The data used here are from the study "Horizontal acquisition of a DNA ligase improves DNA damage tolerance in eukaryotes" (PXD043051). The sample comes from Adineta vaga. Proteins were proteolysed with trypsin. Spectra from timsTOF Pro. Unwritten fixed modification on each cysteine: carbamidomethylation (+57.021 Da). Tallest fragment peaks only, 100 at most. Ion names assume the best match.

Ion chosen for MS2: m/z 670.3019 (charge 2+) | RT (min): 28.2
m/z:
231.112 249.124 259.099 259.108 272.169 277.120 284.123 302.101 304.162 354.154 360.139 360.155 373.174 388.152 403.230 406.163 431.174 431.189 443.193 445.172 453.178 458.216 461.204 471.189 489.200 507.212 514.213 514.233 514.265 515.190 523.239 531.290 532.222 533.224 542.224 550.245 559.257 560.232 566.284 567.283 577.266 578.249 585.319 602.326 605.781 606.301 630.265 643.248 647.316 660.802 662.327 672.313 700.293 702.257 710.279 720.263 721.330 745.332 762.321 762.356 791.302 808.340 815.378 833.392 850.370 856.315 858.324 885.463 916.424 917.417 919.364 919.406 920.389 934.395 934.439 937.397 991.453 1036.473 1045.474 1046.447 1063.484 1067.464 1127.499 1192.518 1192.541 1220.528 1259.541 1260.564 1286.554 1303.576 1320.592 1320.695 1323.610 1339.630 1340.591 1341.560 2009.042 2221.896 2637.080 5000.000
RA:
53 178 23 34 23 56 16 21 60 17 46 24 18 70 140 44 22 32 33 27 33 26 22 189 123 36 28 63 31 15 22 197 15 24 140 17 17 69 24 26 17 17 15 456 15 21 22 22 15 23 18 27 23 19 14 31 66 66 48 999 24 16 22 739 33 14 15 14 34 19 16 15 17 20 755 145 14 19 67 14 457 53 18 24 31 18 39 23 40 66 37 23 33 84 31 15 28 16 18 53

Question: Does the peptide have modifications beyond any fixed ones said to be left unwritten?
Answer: No modification to report.

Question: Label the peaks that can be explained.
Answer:
304.162,y2 +ER
403.230,y3 +V
531.290,y4 +Q
602.326,y5 +A
762.356,y6 +C
833.392,y7 +A
934.439,y8 +T
1063.484,y9 +E
605.781,y10 2+ +F
277.120,b2 +EF
406.163,b3 +E
507.212,b4 +T
578.249,b5 +A
514.265,y4-NH3
745.332,y6-NH3
373.174,y6-NH3 2+
815.378,y7-H2O
916.424,y8-H2O
917.417,y8-NH3
1045.474,y9-H2O
1046.447,y9-NH3
523.239,y9-H2O 2+
1192.541,y10-H2O
259.108,b2-H2O
388.152,b3-H2O
489.200,b4-H2O
560.232,b5-H2O
720.263,b6-H2O
791.302,b7-H2O
919.364,b8-H2O
249.124,a2
431.174,int(ACAQ)

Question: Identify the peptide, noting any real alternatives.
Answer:
1) EFETACAQVER, probability 99%

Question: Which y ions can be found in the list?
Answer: y2, y3, y4, y5, y6, y7, y8, y9 and y10.

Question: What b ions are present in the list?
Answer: b2, b3, b4 and b5.

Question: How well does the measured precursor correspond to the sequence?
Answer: +1.4 ppm, based on a calculated m/z of 670.3010.